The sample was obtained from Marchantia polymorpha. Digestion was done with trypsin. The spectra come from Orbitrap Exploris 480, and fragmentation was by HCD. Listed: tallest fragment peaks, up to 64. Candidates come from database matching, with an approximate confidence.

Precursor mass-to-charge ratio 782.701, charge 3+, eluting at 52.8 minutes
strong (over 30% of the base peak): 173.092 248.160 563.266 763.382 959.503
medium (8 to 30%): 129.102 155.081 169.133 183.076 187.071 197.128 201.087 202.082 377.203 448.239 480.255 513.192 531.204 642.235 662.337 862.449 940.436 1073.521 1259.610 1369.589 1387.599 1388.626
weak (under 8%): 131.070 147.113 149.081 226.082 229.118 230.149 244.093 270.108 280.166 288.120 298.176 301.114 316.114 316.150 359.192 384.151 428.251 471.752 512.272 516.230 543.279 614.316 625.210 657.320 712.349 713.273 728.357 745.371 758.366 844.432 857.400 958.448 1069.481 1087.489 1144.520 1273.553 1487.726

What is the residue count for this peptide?
A total of 22 residues.

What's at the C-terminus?
K (lysine).

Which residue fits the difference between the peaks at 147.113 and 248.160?
For a gap of 101.047, the match is threonine (T), with residue mass 101.048.

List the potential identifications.
EASNEEAKVEGENPVTVDAETK
Match probability: 0.99
Runners-up: nothing close

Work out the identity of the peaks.
| m/z | ion |
|---|---|
| 129.102 | y1-H2O |
| 147.113 | y1 |
| 169.133 | internal-PV-CO |
| 173.092 | a2 |
| 183.076 | b2-H2O |
| 187.071 | internal-EG |
| 197.128 | internal-PV |
| 201.087 | b2 |
| 202.082 | internal-SN |
| 226.082 | internal-NE-H2O |
| 229.118 | internal-VE |
| 230.149 | y2-H2O |
| 244.093 | internal-NE |
| 248.160 | y2 |
| 270.108 | b3-H2O |
| 280.166 | internal-PVT-H2O |
| 288.120 | b3 |
| 298.176 | internal-PVT |
| 301.114 | internal-GEN |
| 316.114 | internal-EGE |
| 316.150 | internal-TVD |
| 359.192 | y3-H2O |
| 377.203 | y3 |
| 384.151 | b4-H2O |
| 428.251 | internal-EAKV |
| 448.239 | y4 |
| 480.255 | y9(2+) |
| 512.272 | internal-PVTVD |
| 513.192 | b5-H2O |
| 531.204 | b5 |
| 563.266 | y5 |
| 642.235 | b6-H2O |
| 662.337 | y6 |
| 713.273 | b7-H2O |
| 745.371 | y7-H2O |
| 763.382 | y7 |
| 862.449 | y8 |
| 940.436 | b9-H2O |
| 958.448 | b9 |
| 959.503 | y9 |
| 1069.481 | b10-H2O |
| 1087.489 | b10 |
| 1144.520 | b11 |
| 1259.610 | y12 |
| 1273.553 | b12 |
| 1369.589 | b13-H2O |
| 1387.599 | b13 |
| 1487.726 | y14 |

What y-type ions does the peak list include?
y1, y2, y3, y4, y5, y6, y7, y8, y9, y12 and y14.

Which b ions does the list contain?
b2, b3, b5, b9, b10, b11, b12 and b13.

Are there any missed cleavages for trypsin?
Missed cleavage count: 1; located after K8.

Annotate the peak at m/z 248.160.
That's y2 at m/z 248.160, in other words the last 2 residues (TK), charge 1+.